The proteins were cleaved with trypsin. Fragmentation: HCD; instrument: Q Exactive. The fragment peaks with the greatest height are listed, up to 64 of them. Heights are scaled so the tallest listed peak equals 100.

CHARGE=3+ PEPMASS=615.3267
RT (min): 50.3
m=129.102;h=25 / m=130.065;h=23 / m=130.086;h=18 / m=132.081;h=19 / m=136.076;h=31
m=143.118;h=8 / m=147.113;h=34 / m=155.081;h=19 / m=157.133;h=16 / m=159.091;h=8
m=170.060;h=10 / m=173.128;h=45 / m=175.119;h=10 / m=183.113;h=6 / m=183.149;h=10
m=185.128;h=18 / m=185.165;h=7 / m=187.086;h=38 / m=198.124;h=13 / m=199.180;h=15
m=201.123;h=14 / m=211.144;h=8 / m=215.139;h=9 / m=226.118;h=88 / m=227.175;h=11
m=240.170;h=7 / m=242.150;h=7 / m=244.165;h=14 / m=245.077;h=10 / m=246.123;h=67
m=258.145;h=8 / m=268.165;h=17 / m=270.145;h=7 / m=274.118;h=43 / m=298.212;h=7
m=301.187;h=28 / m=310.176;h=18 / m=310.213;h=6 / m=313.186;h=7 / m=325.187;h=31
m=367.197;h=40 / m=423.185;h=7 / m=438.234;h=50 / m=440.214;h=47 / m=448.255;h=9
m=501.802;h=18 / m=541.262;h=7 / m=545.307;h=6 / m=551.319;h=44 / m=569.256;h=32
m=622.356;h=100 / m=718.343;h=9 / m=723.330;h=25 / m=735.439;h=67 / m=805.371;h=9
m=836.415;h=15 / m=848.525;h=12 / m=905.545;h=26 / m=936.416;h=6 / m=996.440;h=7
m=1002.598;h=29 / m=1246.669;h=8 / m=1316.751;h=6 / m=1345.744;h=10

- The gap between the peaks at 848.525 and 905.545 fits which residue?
  Spacing 57.020 -> glycine (G), residue mass 57.021.

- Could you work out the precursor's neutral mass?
  1842.958 Da, where the mass equals 3 times (m/z − 1.00728).

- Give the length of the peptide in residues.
  It has 17 residues.

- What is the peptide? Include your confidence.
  {"SWPQVDEPGLLALAGYK": "99%"}

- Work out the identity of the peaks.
  129.102  y(1)-H2O
130.086  y(1)-NH3
136.076  imm(Y)
147.113  y(1)
155.081  PG internal
157.133  LA-CO internal
159.091  imm(W)
185.128  LA internal
198.124  PQ-CO internal
199.180  LL-CO internal
226.118  PQ internal
227.175  LL internal
242.150  LAG internal
245.077  DE internal
246.123  a(2)
268.165  PGL internal
274.118  b(2)
298.212  LLA internal
310.176  y(2)
313.186  ALAG internal
325.187  PQV internal
367.197  y(3)
438.234  y(4)
440.214  PQVD internal
501.802  y(10)++
551.319  y(5)
569.256  PQVDE internal
622.356  y(6)
735.439  y(7)
848.525  y(8)
905.545  y(9)
996.440  b(9)
1002.598  y(10)
1246.669  y(12)
1345.744  y(13)

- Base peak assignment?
  m/z 622.356: y(6), the last 6 residues (ALAGYK), charge 1+.

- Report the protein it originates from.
  Large ribosomal subunit protein uL3 (rpl3, O26110, Methanothermobacter thermautotrophicus), residues 29 to 45.